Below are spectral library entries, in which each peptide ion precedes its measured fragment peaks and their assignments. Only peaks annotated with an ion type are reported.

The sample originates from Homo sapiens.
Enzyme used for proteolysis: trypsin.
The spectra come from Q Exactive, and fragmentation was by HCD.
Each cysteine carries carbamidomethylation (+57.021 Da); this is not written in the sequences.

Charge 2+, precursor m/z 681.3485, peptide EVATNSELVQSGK
```
101.07 [4.2] = imm(Q),
102.06 [8.9] = a1,
129.10 [14.2] = y1-H2O,
130.09 [6.7] = y1-NH3,
145.10 [13.1] = internal AT-CO,
147.11 [12.7] = y1,
155.08 [7.5] = internal AT-H2O,
173.09 [13.5] = internal AT,
186.12 [3.7] = y2-H2O,
198.09 [4.7] = internal TN-H2O,
199.07 [3.6] = internal SE-H2O,
201.12 [100.0] = a2,
202.08 [6.4] = internal NS,
204.13 [13.5] = y2,
211.11 [15.6] = b2-H2O,
216.10 [10.8] = internal TN,
217.08 [3.7] = internal SE,
228.13 [4.0] = internal VQ,
229.12 [38.8] = b2,
282.14 [17.6] = b3-H2O,
291.17 [39.8] = y3,
300.15 [9.3] = b3,
330.17 [6.5] = internal SEL,
331.12 [5.4] = internal NSE,
383.19 [12.0] = b4-H2O,
401.21 [16.3] = y4-H2O,
402.20 [22.6] = y4-NH3,
419.22 [39.9] = y4,
429.24 [3.4] = internal SELV,
444.21 [9.1] = internal NSEL,
497.23 [4.2] = b5-H2O,
518.29 [38.5] = y5,
558.29 [5.6] = y11-H2O 2+,
584.27 [4.5] = b6-H2O,
631.38 [32.1] = y6,
742.41 [3.7] = y7-H2O,
760.42 [20.5] = y7,
829.44 [4.1] = y8-H2O,
847.45 [42.1] = y8,
944.47 [11.5] = y9-NH3,
961.49 [37.2] = y9,
1045.52 [6.2] = y10-NH3,
1062.54 [26.3] = y10,
1115.57 [4.6] = y11-H2O,
1116.55 [6.2] = y11-NH3,
1133.58 [33.7] = y11
```
Certainty: secure, 99%